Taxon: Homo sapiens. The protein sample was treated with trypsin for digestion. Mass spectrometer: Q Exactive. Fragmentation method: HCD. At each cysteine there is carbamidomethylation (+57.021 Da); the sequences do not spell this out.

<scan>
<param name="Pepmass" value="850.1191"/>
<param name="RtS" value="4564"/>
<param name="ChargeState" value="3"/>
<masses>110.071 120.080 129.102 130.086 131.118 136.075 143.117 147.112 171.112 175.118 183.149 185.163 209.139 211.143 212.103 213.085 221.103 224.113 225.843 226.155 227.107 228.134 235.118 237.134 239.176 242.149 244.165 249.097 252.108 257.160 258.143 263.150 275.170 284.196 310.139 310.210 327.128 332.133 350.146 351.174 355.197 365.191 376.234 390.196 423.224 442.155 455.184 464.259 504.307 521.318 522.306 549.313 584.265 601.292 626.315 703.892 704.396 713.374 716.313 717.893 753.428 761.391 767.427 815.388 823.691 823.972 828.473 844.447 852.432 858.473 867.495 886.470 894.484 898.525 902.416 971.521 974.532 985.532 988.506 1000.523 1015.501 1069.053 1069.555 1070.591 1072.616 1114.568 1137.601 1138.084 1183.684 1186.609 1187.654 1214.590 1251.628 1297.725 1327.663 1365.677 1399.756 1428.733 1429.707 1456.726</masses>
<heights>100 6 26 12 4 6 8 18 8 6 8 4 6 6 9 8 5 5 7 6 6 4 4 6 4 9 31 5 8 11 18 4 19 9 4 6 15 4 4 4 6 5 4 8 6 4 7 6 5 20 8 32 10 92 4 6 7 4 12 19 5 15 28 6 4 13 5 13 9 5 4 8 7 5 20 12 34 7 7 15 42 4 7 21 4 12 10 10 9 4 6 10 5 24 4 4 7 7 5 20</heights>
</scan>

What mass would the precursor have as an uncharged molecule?
Mass (neutral) 2547.335 Da, computed as (m/z − 1.00728) × 3.

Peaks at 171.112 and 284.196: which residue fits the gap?
Peak-to-peak difference 113.084; matches leucine or isoleucine (L/I), residue mass 113.084.

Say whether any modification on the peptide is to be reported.
The answer is no.

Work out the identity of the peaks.
110.07 (H immonium); 129.10 (y1-H2O); 130.09 (y1-NH3); 143.12 (a2); 147.11 (y1); 171.11 (b2); 183.15 (int PI-CO); 209.14 (int HV-CO); 211.14 (int PI); 212.10 (int PN); 213.09 (int PD); 224.11 (int NH-CO); 228.13 (int IN); 235.12 (int HP); 237.13 (int HV); 242.15 (int LQ); 252.11 (int NH); 257.16 (y2-H2O); 258.14 (y2-NH3); 275.17 (y2); 284.20 (b3); 310.14 (int PDP); 310.21 (int PIV); 327.13 (int DPN); 350.15 (y6-NH3^2+); 351.17 (int NHV); 365.19 (int INH); 390.20 (y3); 423.22 (int PDPI); 442.16 (int DPND); 455.18 (int PNDQ); 464.26 (int VINH); 521.32 (a5); 549.31 (b5); 584.27 (y5-NH3); 601.29 (y5); 626.32 (y11^2+); 716.31 (y6); 717.89 (b13^2+); 761.39 (b7); 767.43 (b14^2+); 815.39 (y7); 823.97 (b15^2+); 844.45 (precursor-NH3^3+); 858.47 (b16-H2O^2+); 867.50 (b16^2+); 894.48 (y16^2+); 902.42 (y8); 971.52 (b9); 974.53 (b18^2+); 1000.52 (y18^2+); 1015.50 (y9); 1069.05 (y19^2+); 1069.56 (y19^2+ iso1); 1070.59 (b10); 1114.57 (y10); 1137.60 (b21^2+); 1183.68 (b11); 1251.63 (y11); 1297.73 (b12); 1365.68 (y12)

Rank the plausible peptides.
GLLQHPDPIVINHVISVDPNDQK
Probability: 99%
Other candidates: -

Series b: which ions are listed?
b2, b3, b5, b7, b9, b10, b11, b12, b13, b14, b15, b16, b18 and b21.